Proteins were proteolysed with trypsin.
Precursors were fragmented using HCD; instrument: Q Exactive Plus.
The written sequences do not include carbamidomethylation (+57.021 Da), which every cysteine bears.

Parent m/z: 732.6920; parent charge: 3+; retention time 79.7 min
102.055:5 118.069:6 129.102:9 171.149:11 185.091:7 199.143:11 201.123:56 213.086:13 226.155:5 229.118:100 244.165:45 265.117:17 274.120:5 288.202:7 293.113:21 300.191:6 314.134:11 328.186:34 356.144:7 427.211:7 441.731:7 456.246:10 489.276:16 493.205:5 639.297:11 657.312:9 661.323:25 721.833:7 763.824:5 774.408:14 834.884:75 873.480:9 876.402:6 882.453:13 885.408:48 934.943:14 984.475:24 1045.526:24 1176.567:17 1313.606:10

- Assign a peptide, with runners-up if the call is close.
  VEVVTPEEHMGDVIGDLNSR (99%)

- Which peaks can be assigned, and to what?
  489.276  y4
661.323  y6
774.408  y7
873.480  y8
1045.526  y10
1176.567  y11
657.312  y12(2+)
721.833  y13(2+)
834.884  y15(2+)
885.408  y16(2+)
934.943  y17(2+)
984.475  y18(2+)
229.118  b2
328.186  b3
876.402  y16-H2O(2+)
201.123  a2
300.191  a3
171.149  int(VV-CO)
199.143  int(VV)
356.144  int(PEE)
493.205  int(PEEH)
102.055  immonium E

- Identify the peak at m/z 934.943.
  What appears at m/z 934.943 is y17(2+), namely the last 17 residues (VTPEEHMGDVIGDLNSR), charge 2+.